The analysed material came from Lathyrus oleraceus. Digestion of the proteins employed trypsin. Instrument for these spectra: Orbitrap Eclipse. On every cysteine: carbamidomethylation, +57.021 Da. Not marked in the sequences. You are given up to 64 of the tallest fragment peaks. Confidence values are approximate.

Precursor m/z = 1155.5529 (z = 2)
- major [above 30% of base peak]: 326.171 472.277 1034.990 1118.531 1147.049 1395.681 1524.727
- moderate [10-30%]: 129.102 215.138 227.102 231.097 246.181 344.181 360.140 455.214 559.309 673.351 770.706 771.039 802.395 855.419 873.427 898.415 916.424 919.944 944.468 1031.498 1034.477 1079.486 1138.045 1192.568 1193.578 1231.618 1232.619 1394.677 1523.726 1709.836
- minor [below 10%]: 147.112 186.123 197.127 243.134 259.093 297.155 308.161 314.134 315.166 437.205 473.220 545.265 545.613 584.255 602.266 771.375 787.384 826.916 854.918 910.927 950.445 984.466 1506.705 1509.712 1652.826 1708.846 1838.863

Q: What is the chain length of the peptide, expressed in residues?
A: Residue count: 21.

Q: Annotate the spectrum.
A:
y1 +K 147.112
y2 +V 246.181
y4 +PE 472.277
y5 +S 559.309
y6 +N 673.351
y7 +E 802.395
y8 +A 873.427
y9 +A 944.468
y10 +S 1031.498
y11 +S 1118.531
y12 +L 1231.618
y13 +Y 1394.677
y14 +E 1523.726
y16 +GK 1708.846
y16²⁺ 854.918
y19²⁺ +TEE 1034.477
b2 +EI 243.134
b3 +T 344.181
b4 +E 473.220
b5 +E 602.266
b7 +GK 787.384
b8 +E 916.424
b9 +Y 1079.486
b10 +L 1192.568
y1-H2O 129.102
y8-H2O 855.419
y14-NH3 1506.705
b3-H2O 326.171
b4-H2O 455.214
b5-H2O 584.255
b8-H2O 898.415
a2 215.138
precursor-NH3²⁺ 1147.049
internal GK 186.123
internal PE 227.102
internal TE 231.097
internal EE 259.093
internal EGK-H2O 297.155
internal SPE 314.134
internal EGK 315.166
internal TEE 360.140
b10 13C 1193.578
y12 13C 1232.619
y13 13C 1395.681
y14 13C 1524.727

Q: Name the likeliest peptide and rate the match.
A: EITEEGKEYLSSAAENSPEVK (very high, 99%)

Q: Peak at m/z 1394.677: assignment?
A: m/z 1394.677 is labelled y13, which refers to the last 13 residues (YLSSAAENSPEVK), charge 1+.

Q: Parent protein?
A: Protein FATTY ACID EXPORT 3, chloroplastic (KIW84_033921, A0A9D4XY60, Pisum sativum), residues 148 to 168.

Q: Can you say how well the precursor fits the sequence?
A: That is an error of +0.1 ppm, since the calculated m/z is 1155.5528.

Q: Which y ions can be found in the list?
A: y1, y2, y4, y5, y6, y7, y8, y9, y10, y11, y12, y13, y14, y16 and y19.